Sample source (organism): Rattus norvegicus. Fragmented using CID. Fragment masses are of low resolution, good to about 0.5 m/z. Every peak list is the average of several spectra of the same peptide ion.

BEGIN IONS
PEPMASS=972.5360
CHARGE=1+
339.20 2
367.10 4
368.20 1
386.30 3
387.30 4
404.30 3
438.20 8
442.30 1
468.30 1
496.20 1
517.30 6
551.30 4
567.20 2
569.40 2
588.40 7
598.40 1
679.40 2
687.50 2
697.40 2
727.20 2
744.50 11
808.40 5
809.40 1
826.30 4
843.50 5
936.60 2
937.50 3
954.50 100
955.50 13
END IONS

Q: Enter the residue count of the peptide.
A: It has 9 residues.

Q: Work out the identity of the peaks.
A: 588.40: y5, 744.50: y7, 438.20: b5-H2O, 551.30: b6-H2O, 808.40: b8-H2O, 954.50: parent-H2O, 809.40: b8-H2O iso1

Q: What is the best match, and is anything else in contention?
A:
* EVGVALQEK [99%]

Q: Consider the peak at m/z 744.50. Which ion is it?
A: Peak m/z 744.50 -> y7: the last 7 residues (GVALQEK), charge 1+.

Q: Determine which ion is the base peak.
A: The peak at m/z 954.50 is the ion parent-H2O, which here means the whole peptide after loss of water.

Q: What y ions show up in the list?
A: y5 and y7.

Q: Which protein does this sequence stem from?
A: Aldo-keto reductase family 1 member B1 (Akr1b1, P07943), residues 54 to 62.